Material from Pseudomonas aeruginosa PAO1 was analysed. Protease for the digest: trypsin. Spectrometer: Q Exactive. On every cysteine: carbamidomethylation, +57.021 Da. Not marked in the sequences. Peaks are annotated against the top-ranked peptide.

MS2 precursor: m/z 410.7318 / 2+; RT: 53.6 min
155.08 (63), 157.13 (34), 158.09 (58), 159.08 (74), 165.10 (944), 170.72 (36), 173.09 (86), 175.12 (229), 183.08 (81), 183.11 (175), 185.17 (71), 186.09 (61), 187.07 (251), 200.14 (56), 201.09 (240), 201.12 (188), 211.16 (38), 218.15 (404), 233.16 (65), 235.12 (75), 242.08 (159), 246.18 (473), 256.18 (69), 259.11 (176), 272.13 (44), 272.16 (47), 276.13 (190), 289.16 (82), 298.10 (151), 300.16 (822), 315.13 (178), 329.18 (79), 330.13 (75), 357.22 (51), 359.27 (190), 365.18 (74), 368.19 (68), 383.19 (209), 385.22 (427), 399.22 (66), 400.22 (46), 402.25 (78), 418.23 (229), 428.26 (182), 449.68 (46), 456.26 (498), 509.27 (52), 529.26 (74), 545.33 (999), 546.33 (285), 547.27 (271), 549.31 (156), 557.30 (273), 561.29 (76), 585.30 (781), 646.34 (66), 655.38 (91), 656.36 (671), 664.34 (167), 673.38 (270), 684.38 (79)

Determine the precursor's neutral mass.
819.449 Da, which is the difference m/z − 1.00728 multiplied by 2.

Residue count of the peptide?
7 residues in total.

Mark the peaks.
246.18 = y2; 359.27 = y3; 545.33 = y5; 673.38 = y6; 276.13 = b2; 655.38 = y6-H2O; 656.36 = y6-NH3; 259.11 = b2-NH3; 300.16 = int(GEL); 315.13 = int(QGE); 399.22 = int(GELV)

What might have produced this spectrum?
FQGELVK
Conf.: high
Apparently also in the isolation window: SADFIGGR, charge 2, m/z 411.71; its peaks: 159.08 = b2; 175.12 = y1; 289.16 = y3; 402.25 = y4; 549.31 = y5; 664.34 = y6